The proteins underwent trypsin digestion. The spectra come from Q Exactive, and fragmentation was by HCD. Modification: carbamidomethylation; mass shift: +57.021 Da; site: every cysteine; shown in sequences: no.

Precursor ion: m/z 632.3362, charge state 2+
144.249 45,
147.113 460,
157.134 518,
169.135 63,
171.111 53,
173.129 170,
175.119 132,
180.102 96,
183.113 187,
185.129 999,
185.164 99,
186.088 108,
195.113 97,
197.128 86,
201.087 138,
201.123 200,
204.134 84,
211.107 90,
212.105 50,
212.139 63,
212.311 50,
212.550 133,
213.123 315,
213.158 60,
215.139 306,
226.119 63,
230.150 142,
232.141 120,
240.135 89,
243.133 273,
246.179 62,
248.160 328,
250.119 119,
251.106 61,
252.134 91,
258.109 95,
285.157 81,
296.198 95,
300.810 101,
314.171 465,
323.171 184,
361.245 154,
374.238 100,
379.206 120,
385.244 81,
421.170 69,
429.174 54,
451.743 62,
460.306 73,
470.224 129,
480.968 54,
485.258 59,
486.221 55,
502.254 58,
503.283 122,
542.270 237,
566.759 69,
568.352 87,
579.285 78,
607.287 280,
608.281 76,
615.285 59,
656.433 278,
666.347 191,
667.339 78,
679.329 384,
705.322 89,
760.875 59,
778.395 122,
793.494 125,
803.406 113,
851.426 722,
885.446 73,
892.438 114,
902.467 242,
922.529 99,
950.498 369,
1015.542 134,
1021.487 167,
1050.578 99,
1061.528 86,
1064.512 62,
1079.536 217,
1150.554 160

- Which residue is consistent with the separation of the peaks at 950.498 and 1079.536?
  Gap: 129.038 | Match: glutamate (E) | Residue mass: 129.043

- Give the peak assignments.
  y1 +K 147.113 | y2 +V 246.179 | y3 +Q 374.238 | y4 +E 503.283 | y5 +Y 666.347 | y7 +GQ 851.426 | y8 +V 950.498 | y9 +E 1079.536 | b2 +LA 185.129 | b3 +E 314.171 | y9-H2O 1061.528 | a2 157.134 | internal VGQ 285.157 | internal QYE 421.170

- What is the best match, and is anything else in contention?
  LAEVGQYEQVK
Probability correct: 99%
Other candidates: none
Probably co-isolated: LEENVHYFGR/2 at m/z 632.31, with y1 175.119 | y2 232.141 | b2 243.133 | y3 379.206 | b4 486.221 | y4 542.270 | y5 679.329 | y6 778.395 | y7 892.438 | y8 1021.487